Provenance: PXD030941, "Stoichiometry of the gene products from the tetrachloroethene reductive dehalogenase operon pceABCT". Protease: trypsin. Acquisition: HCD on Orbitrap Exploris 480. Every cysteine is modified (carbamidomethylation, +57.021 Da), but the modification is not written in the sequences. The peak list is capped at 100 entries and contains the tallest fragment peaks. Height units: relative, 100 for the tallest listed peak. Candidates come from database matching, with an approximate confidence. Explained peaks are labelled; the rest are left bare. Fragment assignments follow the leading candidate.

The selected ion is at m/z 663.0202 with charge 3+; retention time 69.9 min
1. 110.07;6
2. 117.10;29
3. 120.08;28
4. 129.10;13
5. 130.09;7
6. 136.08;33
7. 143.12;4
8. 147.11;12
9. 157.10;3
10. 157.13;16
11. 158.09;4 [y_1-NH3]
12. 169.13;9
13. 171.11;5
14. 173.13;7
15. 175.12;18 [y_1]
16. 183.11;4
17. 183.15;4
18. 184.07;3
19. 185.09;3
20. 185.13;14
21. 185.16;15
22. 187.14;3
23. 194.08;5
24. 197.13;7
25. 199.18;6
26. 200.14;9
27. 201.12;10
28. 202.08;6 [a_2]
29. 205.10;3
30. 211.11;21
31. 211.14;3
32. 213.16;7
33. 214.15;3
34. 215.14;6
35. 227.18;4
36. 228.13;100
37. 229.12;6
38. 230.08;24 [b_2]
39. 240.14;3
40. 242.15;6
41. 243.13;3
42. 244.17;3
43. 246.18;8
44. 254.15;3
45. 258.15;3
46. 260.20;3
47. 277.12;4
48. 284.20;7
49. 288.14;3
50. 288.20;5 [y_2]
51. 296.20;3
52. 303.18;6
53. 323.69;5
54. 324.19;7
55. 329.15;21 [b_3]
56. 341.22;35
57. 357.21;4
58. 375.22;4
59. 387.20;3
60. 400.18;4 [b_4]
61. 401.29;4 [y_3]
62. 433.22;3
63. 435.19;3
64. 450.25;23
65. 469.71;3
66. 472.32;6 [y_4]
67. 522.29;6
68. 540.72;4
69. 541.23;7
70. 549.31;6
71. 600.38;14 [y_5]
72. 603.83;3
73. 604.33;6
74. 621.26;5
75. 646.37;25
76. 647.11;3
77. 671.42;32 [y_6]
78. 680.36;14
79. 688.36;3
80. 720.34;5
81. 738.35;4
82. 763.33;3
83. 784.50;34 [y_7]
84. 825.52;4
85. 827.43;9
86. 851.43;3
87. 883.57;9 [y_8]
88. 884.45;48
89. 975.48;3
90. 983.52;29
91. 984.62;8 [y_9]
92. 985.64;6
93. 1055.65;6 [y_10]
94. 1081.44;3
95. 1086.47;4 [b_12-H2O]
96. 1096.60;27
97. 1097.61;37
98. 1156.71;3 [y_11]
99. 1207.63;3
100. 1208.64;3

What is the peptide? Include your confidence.
NDVAGDGTTTATVLAQAIIR
Chance of being right: 99%